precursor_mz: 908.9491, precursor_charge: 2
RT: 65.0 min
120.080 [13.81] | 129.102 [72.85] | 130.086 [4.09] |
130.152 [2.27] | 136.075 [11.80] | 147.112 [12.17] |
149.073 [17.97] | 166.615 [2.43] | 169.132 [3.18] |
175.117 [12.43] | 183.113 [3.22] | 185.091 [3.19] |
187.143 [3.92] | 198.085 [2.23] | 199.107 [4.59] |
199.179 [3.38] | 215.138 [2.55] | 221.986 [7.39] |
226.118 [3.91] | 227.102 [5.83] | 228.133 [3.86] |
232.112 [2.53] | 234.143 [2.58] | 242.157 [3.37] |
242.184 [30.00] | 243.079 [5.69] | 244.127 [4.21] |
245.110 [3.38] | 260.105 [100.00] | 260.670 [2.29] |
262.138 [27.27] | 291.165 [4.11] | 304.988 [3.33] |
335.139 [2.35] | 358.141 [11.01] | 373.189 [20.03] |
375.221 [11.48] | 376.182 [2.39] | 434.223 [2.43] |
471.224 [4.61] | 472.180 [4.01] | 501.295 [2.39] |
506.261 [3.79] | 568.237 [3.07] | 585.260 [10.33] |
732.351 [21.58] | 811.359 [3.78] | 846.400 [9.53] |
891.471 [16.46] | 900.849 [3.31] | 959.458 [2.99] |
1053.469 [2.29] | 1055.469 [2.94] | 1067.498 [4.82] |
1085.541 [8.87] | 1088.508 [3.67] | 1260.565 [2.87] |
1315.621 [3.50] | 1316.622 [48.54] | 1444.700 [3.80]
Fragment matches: 129.102 = y(1)-H2O | 130.086 = y(1)-NH3 | 147.112 = y(1) | 199.107 = int PE-CO | 227.102 = int PE | 228.133 = int IN | 232.112 = a(2) | 242.184 = int LK | 243.079 = b(2)-NH3 | 244.127 = y(2)-H2O | 245.110 = y(2)-NH3 | 260.105 = b(2) | 262.138 = y(2) | 358.141 = int PME | 373.189 = b(3) | 375.221 = y(3) | 471.224 = int PMEI | 472.180 = int NPEM | 506.261 = y(4) | 732.351 = y(6) | 846.400 = y(7) | 1085.541 = b(9) | 1088.508 = y(9) | 1316.622 = y(11) | 1444.700 = y(12)
Suggested sequence: MQLKPMEINPEMLN(+0.98)K
Confidence: 99%
Modified residues: deamidation on N14; Monoisotopic mass: 1815.8933 Da; Share of listed intensity explained: 71%; Backbone bonds with an ion: 10 of 14; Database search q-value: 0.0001; Protein match: Ubiquitin carboxyl-terminal hydrolase isozyme L1 (Uchl1, Q9R0P9); Species: Mus musculus; Measured neutral mass: 1815.884 Da; Residues whose order the peaks leave open: M1-Q2, P5-M6, E7-I8, P10-E11

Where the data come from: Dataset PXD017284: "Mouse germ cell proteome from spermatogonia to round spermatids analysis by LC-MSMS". Sample organism: Mus musculus. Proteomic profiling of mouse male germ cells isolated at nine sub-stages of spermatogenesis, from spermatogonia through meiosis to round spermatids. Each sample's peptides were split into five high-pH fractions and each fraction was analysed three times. Sample details: material: male germ cells; fraction: fraction 2. Proteolysis: trypsin. Acquisition: HCD on Q Exactive HF.